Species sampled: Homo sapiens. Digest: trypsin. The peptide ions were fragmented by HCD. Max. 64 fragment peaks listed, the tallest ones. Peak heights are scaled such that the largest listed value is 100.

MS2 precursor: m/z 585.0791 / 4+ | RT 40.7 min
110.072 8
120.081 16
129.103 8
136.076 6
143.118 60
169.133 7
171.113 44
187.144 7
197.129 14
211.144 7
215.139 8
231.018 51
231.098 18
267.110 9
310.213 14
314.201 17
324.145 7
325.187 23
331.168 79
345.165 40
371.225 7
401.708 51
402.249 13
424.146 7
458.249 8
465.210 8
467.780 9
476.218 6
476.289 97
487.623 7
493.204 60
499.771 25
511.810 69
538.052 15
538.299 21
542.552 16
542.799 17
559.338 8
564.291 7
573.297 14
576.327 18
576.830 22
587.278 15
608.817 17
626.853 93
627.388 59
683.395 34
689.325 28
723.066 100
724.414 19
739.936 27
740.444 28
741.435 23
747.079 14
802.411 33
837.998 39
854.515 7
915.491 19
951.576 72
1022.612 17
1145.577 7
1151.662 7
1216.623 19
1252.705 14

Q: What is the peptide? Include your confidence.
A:
1) VAPDEHPILLTEAPLNPKINR - 0.99

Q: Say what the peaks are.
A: y19(3+) at 723.066 | y8(2+) at 476.289 | y11(2+) at 626.853 | y8 at 951.576 | y9(2+) at 511.810 | a2 at 143.118 | y5 at 627.388 | b2 at 171.113 | y12(2+) at 683.395 | y13(2+) isotope at 740.444 | internal PDEHPI at 689.325 | y13(2+) at 739.936 | internal PLN at 325.187 | y6 at 741.435 | y10(2+) isotope at 576.830 | y6-NH3 at 724.414 | internal TE at 231.098 | y10(2+) at 576.327 | y5(2+) at 314.201 | y9 at 1022.612 | y19(4+) isotope at 542.799 | y19(4+) at 542.552 | y11 at 1252.705 | internal LT-H2O at 197.129 | y3 at 402.249 | y8-NH3(2+) at 467.780 | internal EH at 267.110 | Imm-H at 110.072 | internal LT at 215.139 | y6(2+) at 371.225 | internal PI at 211.144 | y7 at 854.515 | y10 at 1151.662 | internal LT-CO at 187.144